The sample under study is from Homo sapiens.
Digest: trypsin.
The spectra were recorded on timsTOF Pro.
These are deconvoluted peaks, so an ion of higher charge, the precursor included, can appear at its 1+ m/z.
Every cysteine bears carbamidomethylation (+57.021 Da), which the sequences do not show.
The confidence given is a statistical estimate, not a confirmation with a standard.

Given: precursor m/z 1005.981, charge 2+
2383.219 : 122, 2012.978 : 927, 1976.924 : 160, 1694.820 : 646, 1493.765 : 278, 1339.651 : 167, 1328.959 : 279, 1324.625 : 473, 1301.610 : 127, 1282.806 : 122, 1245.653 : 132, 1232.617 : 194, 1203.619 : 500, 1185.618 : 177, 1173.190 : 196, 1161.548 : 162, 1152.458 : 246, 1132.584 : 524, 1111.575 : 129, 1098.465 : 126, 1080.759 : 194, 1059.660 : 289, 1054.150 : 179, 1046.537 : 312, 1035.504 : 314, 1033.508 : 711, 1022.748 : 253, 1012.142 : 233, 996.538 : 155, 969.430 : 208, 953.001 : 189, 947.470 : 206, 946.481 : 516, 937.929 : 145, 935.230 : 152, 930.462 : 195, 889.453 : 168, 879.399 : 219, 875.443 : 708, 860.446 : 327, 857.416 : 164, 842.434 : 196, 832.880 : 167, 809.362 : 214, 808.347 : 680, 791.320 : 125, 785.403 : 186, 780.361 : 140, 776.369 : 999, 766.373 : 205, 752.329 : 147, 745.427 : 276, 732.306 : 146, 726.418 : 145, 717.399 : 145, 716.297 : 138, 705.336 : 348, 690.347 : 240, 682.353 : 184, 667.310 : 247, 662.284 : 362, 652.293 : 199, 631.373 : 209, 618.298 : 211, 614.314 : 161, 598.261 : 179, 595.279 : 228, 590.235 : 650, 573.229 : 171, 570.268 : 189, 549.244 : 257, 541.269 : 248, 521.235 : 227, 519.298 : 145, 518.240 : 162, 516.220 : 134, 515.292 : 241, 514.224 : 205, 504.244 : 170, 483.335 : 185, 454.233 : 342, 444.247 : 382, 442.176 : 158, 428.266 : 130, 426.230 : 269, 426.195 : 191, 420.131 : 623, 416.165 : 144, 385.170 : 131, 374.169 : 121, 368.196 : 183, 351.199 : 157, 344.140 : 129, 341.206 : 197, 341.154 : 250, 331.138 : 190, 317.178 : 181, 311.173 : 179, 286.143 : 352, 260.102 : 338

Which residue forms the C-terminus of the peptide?
Arginine, i.e. R.

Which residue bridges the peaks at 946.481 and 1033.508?
That is a gap of 87.027, so it matches serine (S) (residue mass 87.032).

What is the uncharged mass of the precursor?
2009.947 Da, from (m/z − 1.00728) × 2.

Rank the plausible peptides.
MQCVAAFAVSAVASQWER [high, 99%]

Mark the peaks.
y4 = 618.298, y5 = 705.336, y6 = 776.369, y7 = 875.443, y8 = 946.481, y9 = 1033.508, y10 = 1132.584, y11 = 1203.619, b2 = 260.102, b3 = 420.131, b5 = 590.235, b7 = 808.347, b8 = 879.399, y7-H2O = 857.416, y11-H2O = 1185.618, b7-NH3 = 791.320

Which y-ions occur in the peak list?
y4, y5, y6, y7, y8, y9, y10 and y11.

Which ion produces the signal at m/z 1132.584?
The annotation at m/z 1132.584 is y10, which stands for the last 10 residues (VSAVASQWER), charge 1+.